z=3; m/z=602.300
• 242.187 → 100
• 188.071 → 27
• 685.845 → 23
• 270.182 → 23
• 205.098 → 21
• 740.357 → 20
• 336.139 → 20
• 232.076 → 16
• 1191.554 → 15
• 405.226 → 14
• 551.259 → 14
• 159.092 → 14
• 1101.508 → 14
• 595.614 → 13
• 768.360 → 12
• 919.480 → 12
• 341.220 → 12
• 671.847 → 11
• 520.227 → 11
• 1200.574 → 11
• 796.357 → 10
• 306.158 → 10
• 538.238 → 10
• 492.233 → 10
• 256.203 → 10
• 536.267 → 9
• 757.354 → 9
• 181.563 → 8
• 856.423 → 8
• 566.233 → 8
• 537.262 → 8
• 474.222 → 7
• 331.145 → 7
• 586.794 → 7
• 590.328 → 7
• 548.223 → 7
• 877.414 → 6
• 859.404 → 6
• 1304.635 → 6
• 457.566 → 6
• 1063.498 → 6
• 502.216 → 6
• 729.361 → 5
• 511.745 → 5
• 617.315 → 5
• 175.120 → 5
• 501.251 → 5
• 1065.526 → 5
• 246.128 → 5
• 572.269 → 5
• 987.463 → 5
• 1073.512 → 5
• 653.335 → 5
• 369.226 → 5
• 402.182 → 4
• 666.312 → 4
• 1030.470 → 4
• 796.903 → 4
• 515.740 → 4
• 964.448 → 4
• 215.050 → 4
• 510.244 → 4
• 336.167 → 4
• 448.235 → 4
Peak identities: 205.098 [y1], 336.139 [y2], 572.269 [y4], 740.357 [y6], 877.414 [y7], 1063.498 [y8], 1191.554 [y10], 1304.635 [y11], 768.360 [y13^2], 270.182 [b2], 341.220 [b3], 501.251 [b4], 1065.526 [b9], 617.315 [b11^2], 685.845 [b12^2], 242.187 [a2], 232.076 [int AC(+57.02)], 306.158 [int HPA], 331.145 [int VAC(+57.02)], 402.182 [int AC(+57.02)IG], 405.226 [int PAHV], 492.233 [int AWHP], 536.267 [int PAHVM], 159.092 [imm(W)]
Peptide: K(+42.01)VAC(+57.02)IGAWHPAHVMW
Probability correct: 99%
Elemental formula: C84H121N23O18S2; Calculated monoisotopic mass: 1803.8701 Da; Intensity explained: 55%; Bond coverage: 11 of 14; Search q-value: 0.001; Protein's organism: Saccharomyces cerevisiae; Observed mass: 1803.878 Da; Residues the ladder does not order: K1-V2, G6-A7, P10-A11

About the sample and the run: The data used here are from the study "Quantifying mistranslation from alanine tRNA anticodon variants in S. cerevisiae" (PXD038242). The analysed material came from Saccharomyces cerevisiae. Sample conditions: material: cells; medium: medium lacking leucine and uracil. The peptides come from proteins digested with trypsin. Fragment spectra were generated by HCD and measured on Orbitrap Eclipse.